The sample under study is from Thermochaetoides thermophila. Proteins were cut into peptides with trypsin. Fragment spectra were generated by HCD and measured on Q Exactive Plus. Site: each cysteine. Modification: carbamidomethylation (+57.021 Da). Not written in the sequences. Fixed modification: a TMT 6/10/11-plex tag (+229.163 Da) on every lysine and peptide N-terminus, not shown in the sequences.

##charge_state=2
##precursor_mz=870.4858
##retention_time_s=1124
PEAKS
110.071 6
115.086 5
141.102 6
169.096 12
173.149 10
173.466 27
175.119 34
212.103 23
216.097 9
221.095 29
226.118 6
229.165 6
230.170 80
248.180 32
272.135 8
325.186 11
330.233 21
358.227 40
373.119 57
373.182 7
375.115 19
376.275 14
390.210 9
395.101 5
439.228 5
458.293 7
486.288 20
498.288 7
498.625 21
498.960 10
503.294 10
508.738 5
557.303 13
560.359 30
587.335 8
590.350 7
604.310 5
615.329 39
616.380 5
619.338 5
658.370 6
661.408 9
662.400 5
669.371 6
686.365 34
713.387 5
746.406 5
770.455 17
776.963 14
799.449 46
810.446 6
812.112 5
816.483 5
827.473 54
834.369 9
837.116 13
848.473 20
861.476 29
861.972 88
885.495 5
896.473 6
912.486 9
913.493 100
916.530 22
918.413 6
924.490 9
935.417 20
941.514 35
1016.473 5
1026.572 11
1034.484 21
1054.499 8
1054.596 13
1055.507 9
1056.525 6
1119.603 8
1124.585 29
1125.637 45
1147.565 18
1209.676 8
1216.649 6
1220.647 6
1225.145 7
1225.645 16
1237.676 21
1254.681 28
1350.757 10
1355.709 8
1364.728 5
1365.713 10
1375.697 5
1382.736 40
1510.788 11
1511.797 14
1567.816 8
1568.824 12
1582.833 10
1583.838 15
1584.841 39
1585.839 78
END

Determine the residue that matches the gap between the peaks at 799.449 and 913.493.
It works out to 114.044, which fits asparagine (N) (residue mass 114.043).

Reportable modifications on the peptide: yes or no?
No, none to report.

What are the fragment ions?
m/z 175.119: y1
m/z 212.103: int. NP
m/z 216.097: int. TN
m/z 230.170: tag ion
m/z 272.135: y2-NH3
m/z 325.186: int. LNP
m/z 330.233: a1
m/z 358.227: b1
m/z 373.182: y3-NH3
m/z 390.210: y3
m/z 439.228: int. LNPN
m/z 458.293: a2
m/z 486.288: b2
m/z 503.294: y4
m/z 587.335: a3
m/z 615.329: b3
m/z 616.380: y5
m/z 658.370: a4
m/z 686.365: b4
m/z 713.387: y6-NH3
m/z 799.449: b5
m/z 810.446: y7-NH3
m/z 827.473: y7
m/z 861.476: prec-H2O++
m/z 861.972: prec-NH3++
m/z 885.495: a6
m/z 896.473: b6-NH3
m/z 913.493: b6
m/z 924.490: y8-NH3
m/z 941.514: y8
m/z 1054.596: y9
m/z 1124.585: b8
m/z 1125.637: y10
m/z 1209.676: a9
m/z 1220.647: b9-NH3
m/z 1237.676: b9
m/z 1254.681: y11
m/z 1350.757: b10
m/z 1364.728: y12-H2O
m/z 1365.713: y12-NH3
m/z 1382.736: y12

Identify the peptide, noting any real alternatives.
QQEALNPNIITNR
Reliability: very strong, 99%

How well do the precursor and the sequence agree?
theoretical_mz=870.4837; error=+2.4 ppm.

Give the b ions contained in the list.
b1, b2, b3, b4, b5, b6, b8, b9 and b10.

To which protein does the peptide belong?
Circumsporozoite protein (CTHT_0017850, G0S2N3, Chaetomium thermophilum), residues 292 to 304.